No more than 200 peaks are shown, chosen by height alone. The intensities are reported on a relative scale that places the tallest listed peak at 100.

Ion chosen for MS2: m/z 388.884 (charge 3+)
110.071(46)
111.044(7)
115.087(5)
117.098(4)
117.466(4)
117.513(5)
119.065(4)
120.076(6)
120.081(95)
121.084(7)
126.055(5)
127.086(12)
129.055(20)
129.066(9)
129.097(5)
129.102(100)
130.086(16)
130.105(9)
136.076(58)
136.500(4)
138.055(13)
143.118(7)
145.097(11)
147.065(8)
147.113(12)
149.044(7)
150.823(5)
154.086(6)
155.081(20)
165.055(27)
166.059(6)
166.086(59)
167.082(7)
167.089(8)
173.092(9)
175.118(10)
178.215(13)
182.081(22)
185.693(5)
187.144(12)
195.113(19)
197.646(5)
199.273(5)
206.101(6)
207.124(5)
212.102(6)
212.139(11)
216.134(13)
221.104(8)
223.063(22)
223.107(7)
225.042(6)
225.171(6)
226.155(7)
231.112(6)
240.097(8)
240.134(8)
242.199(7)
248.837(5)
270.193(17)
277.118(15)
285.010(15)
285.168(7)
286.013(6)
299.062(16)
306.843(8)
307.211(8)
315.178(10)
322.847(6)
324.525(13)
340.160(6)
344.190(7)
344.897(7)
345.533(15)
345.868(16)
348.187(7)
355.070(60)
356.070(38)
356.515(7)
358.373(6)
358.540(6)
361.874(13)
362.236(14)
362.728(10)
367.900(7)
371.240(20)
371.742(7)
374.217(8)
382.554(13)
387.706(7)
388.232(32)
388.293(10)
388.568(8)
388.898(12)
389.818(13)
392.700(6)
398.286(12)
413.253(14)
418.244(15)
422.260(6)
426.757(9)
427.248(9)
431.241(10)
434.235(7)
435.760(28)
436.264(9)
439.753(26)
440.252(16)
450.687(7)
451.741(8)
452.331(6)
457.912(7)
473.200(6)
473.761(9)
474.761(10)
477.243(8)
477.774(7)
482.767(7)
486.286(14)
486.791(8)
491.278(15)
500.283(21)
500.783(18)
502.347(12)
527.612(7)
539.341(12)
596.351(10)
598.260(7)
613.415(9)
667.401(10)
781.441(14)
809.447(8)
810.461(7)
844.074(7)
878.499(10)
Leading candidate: RLKSKQEEF
Match confidence: 99%
PTMs: none; Monoisotopic mass: 1163.6299 Da; Intensity explained: 24%; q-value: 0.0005; Protein match: Beclin 1-associated autophagy-related key regulator (ATG14, Q6ZNE5); Location: 84-92; Neutral mass: 1163.630 Da; Order not fixed by the main ion series: R1-L2, S4-K5
Annotation: 120.081 is Imm-F, 166.086 is y1, 435.760 is b7 2+, 500.283 is b8 2+, 371.240 is b6 2+, 500.783 is b8 2+ 13C, 270.193 is b2, 277.118 is y2-H2O, 491.278 is b8-H2O 2+, 362.236 is b6-H2O 2+, 398.286 is b3, 127.086 is b2-NH3 2+, 362.728 is b6-NH3 2+, 426.757 is b7-H2O 2+, 613.415 is b5, 427.248 is b7-NH3 2+, 436.264 is b7 2+ 13C, 307.211 is b5 2+, 167.089 is y1 13C, 121.084 is Imm-F 13C, 242.199 is a2, 371.742 is b6 2+ 13C, 344.190 is internal-SKQ

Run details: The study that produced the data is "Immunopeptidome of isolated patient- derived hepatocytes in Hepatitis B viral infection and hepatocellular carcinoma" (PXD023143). Material from Homo sapiens was analysed. Sample details: extract: HLA-I bound peptides (immunoprecipitation). These peptides were analyzed without prior protease digestion. Fragmentation: HCD; instrument: Orbitrap Fusion Lumos.